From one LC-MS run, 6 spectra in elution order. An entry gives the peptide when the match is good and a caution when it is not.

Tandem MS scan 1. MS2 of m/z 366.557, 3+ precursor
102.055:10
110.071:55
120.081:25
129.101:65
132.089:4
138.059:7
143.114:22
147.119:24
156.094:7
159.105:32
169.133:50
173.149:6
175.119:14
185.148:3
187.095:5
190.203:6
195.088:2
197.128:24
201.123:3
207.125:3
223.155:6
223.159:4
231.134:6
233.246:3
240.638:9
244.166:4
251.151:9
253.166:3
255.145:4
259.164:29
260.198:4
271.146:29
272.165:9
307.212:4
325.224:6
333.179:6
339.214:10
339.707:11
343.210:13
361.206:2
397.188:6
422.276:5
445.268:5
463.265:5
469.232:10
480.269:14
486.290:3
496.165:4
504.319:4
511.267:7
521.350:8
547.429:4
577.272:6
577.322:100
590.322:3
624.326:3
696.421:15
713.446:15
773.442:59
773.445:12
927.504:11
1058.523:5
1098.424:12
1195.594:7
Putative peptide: KPVPVPHAPR - 99%
Marked peaks:
102.055:10 [unassigned]
110.071:55 [Imm-H]
120.081:25 [unassigned]
129.101:65 [unassigned]
132.089:4 [unassigned]
138.059:7 [unassigned]
143.114:22 [unassigned]
147.119:24 [unassigned]
156.094:7 [unassigned]
159.105:32 [unassigned]
169.133:50 [unassigned]
173.149:6 [unassigned]
175.119:14 [y1]
185.148:3 [unassigned]
187.095:5 [unassigned]
190.203:6 [unassigned]
195.088:2 [unassigned]
197.128:24 [unassigned]
201.123:3 [unassigned]
207.125:3 [unassigned]
223.155:6 [unassigned]
223.159:4 [unassigned]
231.134:6 [unassigned]
233.246:3 [unassigned]
240.638:9 [y4++]
244.166:4 [unassigned]
251.151:9 [unassigned]
253.166:3 [unassigned]
255.145:4 [y2-NH3]
259.164:29 [unassigned]
260.198:4 [unassigned]
271.146:29 [unassigned]
272.165:9 [unassigned]
307.212:4 [b3-H2O]
325.224:6 [b3]
333.179:6 [unassigned]
339.214:10 [unassigned]
339.707:11 [unassigned]
343.210:13 [y3]
361.206:2 [unassigned]
397.188:6 [unassigned]
422.276:5 [b4]
445.268:5 [unassigned]
463.265:5 [unassigned]
469.232:10 [unassigned]
480.269:14 [y4]
486.290:3 [unassigned]
496.165:4 [unassigned]
504.319:4 [b5-NH3]
511.267:7 [unassigned]
521.350:8 [b5]
547.429:4 [unassigned]
577.272:6 [unassigned]
577.322:100 [y5]
590.322:3 [unassigned]
624.326:3 [unassigned]
696.421:15 [unassigned]
713.446:15 [unassigned]
773.442:59 [y7]
773.445:12 [unassigned]
927.504:11 [unassigned]
1058.523:5 [unassigned]
1098.424:12 [unassigned]
1195.594:7 [unassigned]

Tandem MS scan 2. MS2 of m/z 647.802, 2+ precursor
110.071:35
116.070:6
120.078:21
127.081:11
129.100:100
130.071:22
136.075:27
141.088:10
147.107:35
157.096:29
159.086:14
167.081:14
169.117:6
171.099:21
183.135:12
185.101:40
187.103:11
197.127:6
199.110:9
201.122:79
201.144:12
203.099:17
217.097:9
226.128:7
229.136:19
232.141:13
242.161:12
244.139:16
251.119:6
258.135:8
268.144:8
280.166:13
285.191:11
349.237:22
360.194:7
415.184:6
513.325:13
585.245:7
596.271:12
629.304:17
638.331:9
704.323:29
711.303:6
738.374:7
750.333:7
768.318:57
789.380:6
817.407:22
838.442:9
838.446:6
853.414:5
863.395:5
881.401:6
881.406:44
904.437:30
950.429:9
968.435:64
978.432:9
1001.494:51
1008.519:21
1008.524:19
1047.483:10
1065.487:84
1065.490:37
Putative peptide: DIPSLGDM(ox)NTSK with an M+1 precursor - 99%
Marked peaks:
110.071:35 [unassigned]
116.070:6 [unassigned]
120.078:21 [unassigned]
127.081:11 [unassigned]
129.100:100 [unassigned]
130.071:22 [unassigned]
136.075:27 [unassigned]
141.088:10 [unassigned]
147.107:35 [unassigned]
157.096:29 [unassigned]
159.086:14 [unassigned]
167.081:14 [unassigned]
169.117:6 [unassigned]
171.099:21 [unassigned]
183.135:12 [unassigned]
185.101:40 [unassigned]
187.103:11 [unassigned]
197.127:6 [unassigned]
199.110:9 [unassigned]
201.122:79 [a2]
201.144:12 [unassigned]
203.099:17 [unassigned]
217.097:9 [unassigned]
226.128:7 [unassigned]
229.136:19 [unassigned]
232.141:13 [unassigned]
242.161:12 [unassigned]
244.139:16 [unassigned]
251.119:6 [unassigned]
258.135:8 [unassigned]
268.144:8 [unassigned]
280.166:13 [unassigned]
285.191:11 [unassigned]
349.237:22 [unassigned]
360.194:7 [unassigned]
415.184:6 [unassigned]
513.325:13 [unassigned]
585.245:7 [unassigned]
596.271:12 [y5]
629.304:17 [unassigned]
638.331:9 [unassigned]
704.323:29 [y7-CH4SO]
711.303:6 [y6]
738.374:7 [unassigned]
750.333:7 [unassigned]
768.318:57 [y7]
789.380:6 [unassigned]
817.407:22 [y8-CH4SO]
838.442:9 [unassigned]
838.446:6 [unassigned]
853.414:5 [unassigned]
863.395:5 [y8-H2O]
881.401:6 [unassigned]
881.406:44 [y8]
904.437:30 [y9-CH4SO]
950.429:9 [y9-H2O]
968.435:64 [y9]
978.432:9 [unassigned]
1001.494:51 [y10-CH4SO]
1008.519:21 [unassigned]
1008.524:19 [unassigned]
1047.483:10 [y10-H2O]
1065.487:84 [y10]
1065.490:37 [unassigned]

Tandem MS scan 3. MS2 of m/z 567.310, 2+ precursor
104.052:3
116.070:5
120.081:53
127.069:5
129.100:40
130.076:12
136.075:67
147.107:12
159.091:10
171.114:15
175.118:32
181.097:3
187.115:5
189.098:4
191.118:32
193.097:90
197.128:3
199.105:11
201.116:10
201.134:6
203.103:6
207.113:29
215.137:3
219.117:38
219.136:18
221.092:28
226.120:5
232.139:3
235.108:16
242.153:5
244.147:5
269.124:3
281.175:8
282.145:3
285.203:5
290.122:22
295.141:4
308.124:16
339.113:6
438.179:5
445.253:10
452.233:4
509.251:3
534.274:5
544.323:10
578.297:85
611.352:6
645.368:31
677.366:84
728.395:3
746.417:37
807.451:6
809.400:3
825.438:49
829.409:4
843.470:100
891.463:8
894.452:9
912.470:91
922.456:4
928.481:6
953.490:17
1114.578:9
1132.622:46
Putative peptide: AFAPTTVNVGR with an M+1 precursor - 99%
Marked peaks:
104.052:3 [unassigned]
116.070:5 [unassigned]
120.081:53 [Imm-F]
127.069:5 [unassigned]
129.100:40 [unassigned]
130.076:12 [unassigned]
136.075:67 [unassigned]
147.107:12 [unassigned]
159.091:10 [unassigned]
171.114:15 [unassigned]
175.118:32 [y1]
181.097:3 [unassigned]
187.115:5 [unassigned]
189.098:4 [unassigned]
191.118:32 [a2]
193.097:90 [unassigned]
197.128:3 [unassigned]
199.105:11 [unassigned]
201.116:10 [unassigned]
201.134:6 [unassigned]
203.103:6 [unassigned]
207.113:29 [unassigned]
215.137:3 [unassigned]
219.117:38 [unassigned]
219.136:18 [unassigned]
221.092:28 [unassigned]
226.120:5 [unassigned]
232.139:3 [y2]
235.108:16 [unassigned]
242.153:5 [unassigned]
244.147:5 [unassigned]
269.124:3 [unassigned]
281.175:8 [unassigned]
282.145:3 [unassigned]
285.203:5 [unassigned]
290.122:22 [unassigned]
295.141:4 [unassigned]
308.124:16 [unassigned]
339.113:6 [unassigned]
438.179:5 [unassigned]
445.253:10 [y4]
452.233:4 [unassigned]
509.251:3 [unassigned]
534.274:5 [unassigned]
544.323:10 [y5]
578.297:85 [unassigned]
611.352:6 [unassigned]
645.368:31 [y6]
677.366:84 [unassigned]
728.395:3 [unassigned]
746.417:37 [y7]
807.451:6 [unassigned]
809.400:3 [unassigned]
825.438:49 [unassigned]
829.409:4 [unassigned]
843.470:100 [y8]
891.463:8 [unassigned]
894.452:9 [unassigned]
912.470:91 [unassigned]
922.456:4 [unassigned]
928.481:6 [unassigned]
953.490:17 [unassigned]
1114.578:9 [unassigned]
1132.622:46 [unassigned]

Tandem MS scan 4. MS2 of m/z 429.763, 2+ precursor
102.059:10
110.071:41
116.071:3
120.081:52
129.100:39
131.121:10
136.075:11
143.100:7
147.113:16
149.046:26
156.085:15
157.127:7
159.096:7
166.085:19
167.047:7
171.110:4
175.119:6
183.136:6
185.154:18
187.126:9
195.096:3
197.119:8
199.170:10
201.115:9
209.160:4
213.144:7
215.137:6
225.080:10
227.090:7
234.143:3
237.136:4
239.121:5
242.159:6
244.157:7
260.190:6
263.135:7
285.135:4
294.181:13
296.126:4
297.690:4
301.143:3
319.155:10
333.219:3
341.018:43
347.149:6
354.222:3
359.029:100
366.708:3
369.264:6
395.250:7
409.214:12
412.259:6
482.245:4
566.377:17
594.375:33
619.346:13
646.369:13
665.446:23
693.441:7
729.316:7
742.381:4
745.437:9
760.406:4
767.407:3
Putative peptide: LVRPQVF - 60%
Marked peaks:
102.059:10 [unassigned]
110.071:41 [unassigned]
116.071:3 [unassigned]
120.081:52 [Imm-F]
129.100:39 [unassigned]
131.121:10 [unassigned]
136.075:11 [unassigned]
143.100:7 [unassigned]
147.113:16 [unassigned]
149.046:26 [unassigned]
156.085:15 [unassigned]
157.127:7 [unassigned]
159.096:7 [unassigned]
166.085:19 [y1]
167.047:7 [unassigned]
171.110:4 [unassigned]
175.119:6 [unassigned]
183.136:6 [unassigned]
185.154:18 [unassigned]
187.126:9 [unassigned]
195.096:3 [unassigned]
197.119:8 [unassigned]
199.170:10 [unassigned]
201.115:9 [unassigned]
209.160:4 [unassigned]
213.144:7 [unassigned]
215.137:6 [unassigned]
225.080:10 [unassigned]
227.090:7 [unassigned]
234.143:3 [unassigned]
237.136:4 [unassigned]
239.121:5 [unassigned]
242.159:6 [unassigned]
244.157:7 [unassigned]
260.190:6 [unassigned]
263.135:7 [unassigned]
285.135:4 [unassigned]
294.181:13 [unassigned]
296.126:4 [unassigned]
297.690:4 [b5++]
301.143:3 [unassigned]
319.155:10 [unassigned]
333.219:3 [unassigned]
341.018:43 [unassigned]
347.149:6 [unassigned]
354.222:3 [unassigned]
359.029:100 [unassigned]
366.708:3 [unassigned]
369.264:6 [b3]
395.250:7 [unassigned]
409.214:12 [unassigned]
412.259:6 [unassigned]
482.245:4 [unassigned]
566.377:17 [a5]
594.375:33 [b5]
619.346:13 [unassigned]
646.369:13 [y5]
665.446:23 [a6]
693.441:7 [b6]
729.316:7 [unassigned]
742.381:4 [unassigned]
745.437:9 [y6]
760.406:4 [unassigned]
767.407:3 [unassigned]

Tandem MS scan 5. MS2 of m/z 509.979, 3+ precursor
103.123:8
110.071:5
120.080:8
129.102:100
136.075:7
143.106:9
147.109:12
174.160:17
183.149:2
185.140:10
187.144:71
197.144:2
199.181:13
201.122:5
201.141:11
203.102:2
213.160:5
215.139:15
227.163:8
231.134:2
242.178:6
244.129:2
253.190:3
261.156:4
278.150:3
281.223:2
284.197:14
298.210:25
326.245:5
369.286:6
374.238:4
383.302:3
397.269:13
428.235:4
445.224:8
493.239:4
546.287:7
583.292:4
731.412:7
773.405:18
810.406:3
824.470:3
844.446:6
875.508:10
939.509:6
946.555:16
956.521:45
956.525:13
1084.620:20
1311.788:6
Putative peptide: TLIIKLQAVGDLNK with an M+2 precursor - 50%; or TLIIKLQ(deam)AVGDLNK with an M+1 precursor - 15%
A deamidated peptide is hard to tell from a heavier isotope of the unmodified one.
Marked peaks, assuming the first:
103.123:8 [unassigned]
110.071:5 [unassigned]
120.080:8 [unassigned]
129.102:100 [y1-H2O]
136.075:7 [unassigned]
143.106:9 [unassigned]
147.109:12 [unassigned]
174.160:17 [unassigned]
183.149:2 [unassigned]
185.140:10 [unassigned]
187.144:71 [a2]
197.144:2 [unassigned]
199.181:13 [unassigned]
201.122:5 [unassigned]
201.141:11 [unassigned]
203.102:2 [unassigned]
213.160:5 [unassigned]
215.139:15 [b2]
227.163:8 [unassigned]
231.134:2 [unassigned]
242.178:6 [unassigned]
244.129:2 [y2-NH3]
253.190:3 [unassigned]
261.156:4 [y2]
278.150:3 [unassigned]
281.223:2 [unassigned]
284.197:14 [unassigned]
298.210:25 [unassigned]
326.245:5 [unassigned]
369.286:6 [unassigned]
374.238:4 [y3]
383.302:3 [unassigned]
397.269:13 [b7-NH3++]
428.235:4 [unassigned]
445.224:8 [unassigned]
493.239:4 [unassigned]
546.287:7 [y5]
583.292:4 [unassigned]
731.412:7 [unassigned]
773.405:18 [unassigned]
810.406:3 [unassigned]
824.470:3 [unassigned]
844.446:6 [y8]
875.508:10 [unassigned]
939.509:6 [y9-H2O]
946.555:16 [unassigned]
956.521:45 [unassigned]
956.525:13 [unassigned]
1084.620:20 [unassigned]
1311.788:6 [y12]

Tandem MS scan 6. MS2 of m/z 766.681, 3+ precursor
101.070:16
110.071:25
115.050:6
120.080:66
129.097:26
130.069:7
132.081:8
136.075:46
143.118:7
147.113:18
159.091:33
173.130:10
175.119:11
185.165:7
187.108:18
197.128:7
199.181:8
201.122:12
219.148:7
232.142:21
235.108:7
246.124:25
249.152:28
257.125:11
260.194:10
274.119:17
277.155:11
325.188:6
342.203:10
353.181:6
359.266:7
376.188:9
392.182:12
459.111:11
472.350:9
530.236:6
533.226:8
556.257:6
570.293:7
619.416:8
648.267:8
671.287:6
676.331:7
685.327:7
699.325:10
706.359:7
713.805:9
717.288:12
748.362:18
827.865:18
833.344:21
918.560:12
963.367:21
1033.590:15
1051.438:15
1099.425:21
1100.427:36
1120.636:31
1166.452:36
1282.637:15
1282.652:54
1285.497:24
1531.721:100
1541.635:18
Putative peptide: SWQQIIDFIDDQHDSYMR with an M+1 precursor - 99%
Marked peaks:
101.070:16 [Imm-Q]
110.071:25 [Imm-H]
115.050:6 [unassigned]
120.080:66 [Imm-F]
129.097:26 [unassigned]
130.069:7 [unassigned]
132.081:8 [unassigned]
136.075:46 [Imm-Y]
143.118:7 [unassigned]
147.113:18 [unassigned]
159.091:33 [Imm-W]
173.130:10 [unassigned]
175.119:11 [y1]
185.165:7 [unassigned]
187.108:18 [unassigned]
197.128:7 [unassigned]
199.181:8 [unassigned]
201.122:12 [unassigned]
219.148:7 [unassigned]
232.142:21 [unassigned]
235.108:7 [unassigned]
246.124:25 [a2]
249.152:28 [unassigned]
257.125:11 [unassigned]
260.194:10 [unassigned]
274.119:17 [b2]
277.155:11 [unassigned]
325.188:6 [unassigned]
342.203:10 [int. IID]
353.181:6 [unassigned]
359.266:7 [unassigned]
376.188:9 [int. IDF]
392.182:12 [unassigned]
459.111:11 [unassigned]
472.350:9 [unassigned]
530.236:6 [b4]
533.226:8 [unassigned]
556.257:6 [y4]
570.293:7 [unassigned]
619.416:8 [unassigned]
648.267:8 [unassigned]
671.287:6 [y5]
676.331:7 [unassigned]
685.327:7 [unassigned]
699.325:10 [unassigned]
706.359:7 [unassigned]
713.805:9 [y11++]
717.288:12 [unassigned]
748.362:18 [unassigned]
827.865:18 [y13++]
833.344:21 [unassigned]
918.560:12 [unassigned]
963.367:21 [unassigned]
1033.590:15 [unassigned]
1051.438:15 [y8]
1099.425:21 [unassigned]
1100.427:36 [unassigned]
1120.636:31 [unassigned]
1166.452:36 [y9]
1282.637:15 [unassigned]
1282.652:54 [unassigned]
1285.497:24 [unassigned]
1531.721:100 [unassigned]
1541.635:18 [y12]

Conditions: The digestion used trypsin.